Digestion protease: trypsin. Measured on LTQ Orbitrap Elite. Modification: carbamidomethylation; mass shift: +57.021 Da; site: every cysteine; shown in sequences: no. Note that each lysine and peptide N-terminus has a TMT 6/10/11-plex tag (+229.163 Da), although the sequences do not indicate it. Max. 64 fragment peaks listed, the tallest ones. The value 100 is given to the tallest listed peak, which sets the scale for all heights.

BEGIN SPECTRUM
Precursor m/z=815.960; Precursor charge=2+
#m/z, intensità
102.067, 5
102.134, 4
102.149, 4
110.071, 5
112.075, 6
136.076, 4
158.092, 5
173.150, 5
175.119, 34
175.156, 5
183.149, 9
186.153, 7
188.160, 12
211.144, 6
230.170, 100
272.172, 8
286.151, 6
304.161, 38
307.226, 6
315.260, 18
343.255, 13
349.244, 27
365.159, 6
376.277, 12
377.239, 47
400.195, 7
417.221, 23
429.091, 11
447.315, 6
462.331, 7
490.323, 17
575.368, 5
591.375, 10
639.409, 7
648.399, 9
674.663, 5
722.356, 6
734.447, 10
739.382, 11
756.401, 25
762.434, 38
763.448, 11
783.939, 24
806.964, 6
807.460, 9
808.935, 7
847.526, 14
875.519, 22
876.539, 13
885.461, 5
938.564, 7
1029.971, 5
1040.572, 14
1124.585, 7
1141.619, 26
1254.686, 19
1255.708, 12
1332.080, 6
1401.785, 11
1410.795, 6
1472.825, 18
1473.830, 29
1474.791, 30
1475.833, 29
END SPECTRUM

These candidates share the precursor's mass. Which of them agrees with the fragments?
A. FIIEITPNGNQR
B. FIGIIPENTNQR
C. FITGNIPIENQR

The answer is C, FITGNIPIENQR. The number of matched b and y ions is 5 for A, 5 for B and 10 for C.

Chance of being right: 0.99
Annotated peaks: 158.092 (y1-NH3), 175.119 (y1), 230.170 (whole tag), 286.151 (y2-NH3), 349.244 (a1), 377.239 (b1), 400.195 (y3-NH3), 417.221 (y3), 462.331 (a2), 490.323 (b2), 591.375 (b3), 648.399 (b4), 756.401 (y6), 762.434 (b5), 847.526 (a6), 875.519 (b6), 1254.686 (y11)